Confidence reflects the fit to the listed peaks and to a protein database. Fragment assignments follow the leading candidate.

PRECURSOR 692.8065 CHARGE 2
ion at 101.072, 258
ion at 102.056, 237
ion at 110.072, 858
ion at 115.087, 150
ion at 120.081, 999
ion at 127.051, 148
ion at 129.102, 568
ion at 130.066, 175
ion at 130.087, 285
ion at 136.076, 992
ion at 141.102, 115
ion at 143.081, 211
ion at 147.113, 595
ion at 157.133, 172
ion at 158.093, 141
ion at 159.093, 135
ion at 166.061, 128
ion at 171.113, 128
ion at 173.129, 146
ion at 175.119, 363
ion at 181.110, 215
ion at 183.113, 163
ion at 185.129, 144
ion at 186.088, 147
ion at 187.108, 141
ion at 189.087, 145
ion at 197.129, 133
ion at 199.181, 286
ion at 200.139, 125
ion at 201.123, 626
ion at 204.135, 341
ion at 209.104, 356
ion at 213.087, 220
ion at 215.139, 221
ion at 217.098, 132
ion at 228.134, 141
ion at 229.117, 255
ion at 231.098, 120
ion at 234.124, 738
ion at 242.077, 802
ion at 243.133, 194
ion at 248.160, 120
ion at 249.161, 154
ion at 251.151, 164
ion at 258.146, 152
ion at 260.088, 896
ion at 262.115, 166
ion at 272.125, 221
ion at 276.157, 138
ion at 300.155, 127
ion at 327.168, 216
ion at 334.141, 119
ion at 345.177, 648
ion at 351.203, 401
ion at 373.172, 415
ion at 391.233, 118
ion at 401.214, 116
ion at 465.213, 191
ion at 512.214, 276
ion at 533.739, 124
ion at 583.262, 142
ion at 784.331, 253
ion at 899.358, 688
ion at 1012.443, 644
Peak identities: 147.113 (y1), 204.135 (y2), 351.203 (y3), 784.331 (y7), 899.358 (y8), 1012.443 (y9), 260.088 (b3), 373.172 (b4), 129.102 (y1-H2O), 130.087 (y1-NH3), 187.108 (y2-NH3), 127.051 (b2-H2O), 242.077 (b3-H2O), 345.177 (a4), 120.081 (imm F)
Proposed sequence: GSDIIDSN(deam)AC(cam)FGK
How sure: leaning, 75%
Other possibilities: -
Observed mass: 1383.598 Da

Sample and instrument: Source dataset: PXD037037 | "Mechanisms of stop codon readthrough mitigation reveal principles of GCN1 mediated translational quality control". Species listed for the study: Caenorhabditis elegans and Homo sapiens. Protein cleavage by trypsin. Recorded with HCD fragmentation (instrument: Q Exactive HF).